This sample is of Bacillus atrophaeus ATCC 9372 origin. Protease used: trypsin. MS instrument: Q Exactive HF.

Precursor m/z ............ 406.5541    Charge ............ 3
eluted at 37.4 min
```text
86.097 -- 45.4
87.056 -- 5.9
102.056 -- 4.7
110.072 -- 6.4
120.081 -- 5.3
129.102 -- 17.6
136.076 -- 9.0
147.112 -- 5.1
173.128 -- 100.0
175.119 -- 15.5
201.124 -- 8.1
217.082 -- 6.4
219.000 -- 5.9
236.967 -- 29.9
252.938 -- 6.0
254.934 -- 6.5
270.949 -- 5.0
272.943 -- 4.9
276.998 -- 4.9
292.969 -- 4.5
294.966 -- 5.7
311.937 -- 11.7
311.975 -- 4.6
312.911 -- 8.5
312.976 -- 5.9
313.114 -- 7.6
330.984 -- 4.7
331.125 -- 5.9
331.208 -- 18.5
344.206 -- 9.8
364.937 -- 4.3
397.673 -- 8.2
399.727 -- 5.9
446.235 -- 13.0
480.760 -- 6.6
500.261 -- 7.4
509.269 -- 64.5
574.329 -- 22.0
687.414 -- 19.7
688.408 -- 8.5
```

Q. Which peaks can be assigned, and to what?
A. 86.10 immonium L/I, 102.06 immonium E, 173.13 a2, 175.12 y1, 201.12 b2, 217.08 internal SE, 331.13 internal GGSE, 331.21 y3, 399.73 y7-H2O^2, 446.24 y4, 480.76 y9^2, 500.26 y10-H2O^2, 509.27 y10^2, 574.33 y5, 687.41 y6

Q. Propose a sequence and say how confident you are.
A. SLGGSELKDGVR
Certainty: high, 99%

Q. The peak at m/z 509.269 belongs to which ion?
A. Identity of m/z 509.269: y10^2 - the last 10 residues (GGSELKDGVR), charge 2+.

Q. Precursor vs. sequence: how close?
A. We calculate m/z 406.5543, so the error is -0.6 ppm.

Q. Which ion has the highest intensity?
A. m/z 173.128: a2, the first 2 residues (SL), charge 1+, minus CO.

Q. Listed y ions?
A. y1, y3, y4, y5, y6, y9 and y10.